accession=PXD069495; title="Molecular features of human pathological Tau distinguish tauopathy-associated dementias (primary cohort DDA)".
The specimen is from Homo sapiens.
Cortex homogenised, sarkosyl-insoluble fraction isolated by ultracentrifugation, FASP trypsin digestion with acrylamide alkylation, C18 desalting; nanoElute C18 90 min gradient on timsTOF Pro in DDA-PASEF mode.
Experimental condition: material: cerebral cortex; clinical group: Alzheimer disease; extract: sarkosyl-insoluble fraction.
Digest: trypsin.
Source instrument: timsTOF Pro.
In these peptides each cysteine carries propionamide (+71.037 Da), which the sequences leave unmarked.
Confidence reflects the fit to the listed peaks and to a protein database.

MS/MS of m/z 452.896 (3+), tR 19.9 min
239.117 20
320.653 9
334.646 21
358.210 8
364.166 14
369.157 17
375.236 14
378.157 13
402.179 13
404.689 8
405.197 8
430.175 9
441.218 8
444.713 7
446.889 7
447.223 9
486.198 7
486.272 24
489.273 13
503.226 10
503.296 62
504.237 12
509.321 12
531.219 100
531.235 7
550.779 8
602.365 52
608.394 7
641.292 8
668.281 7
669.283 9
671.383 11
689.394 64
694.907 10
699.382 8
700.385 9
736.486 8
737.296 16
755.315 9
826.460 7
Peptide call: QQYE[Dehydrated]HSVQISR, strong
Monoisotopic mass: 1355.6582 Da
Intensity explained: 74%
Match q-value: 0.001
Taxon: Homo sapiens
Observed mass: 1355.666 Da
Order not fixed by the main ion series: Y3-E4, I9-R11
Fragment matches:
- b_2-H2O, 239.117
- b_5++, 334.646
- y_3-NH3, 358.210
- b_6-H2O++, 369.157
- y_3, 375.236
- b_6++, 378.157
- b_3-H2O, 402.179
- precursor-H2O+++, 446.889
- precursor-NH3+++, 447.223
- y_4-NH3, 486.272
- a_4, 503.226
- y_4, 503.296
- b_4, 531.219
- y_9++, 550.779
- y_5, 602.365
- b_5, 668.281
- y_6-H2O, 671.383
- y_6, 689.394
- b_6-H2O, 737.296
- b_6, 755.315
- y_7, 826.460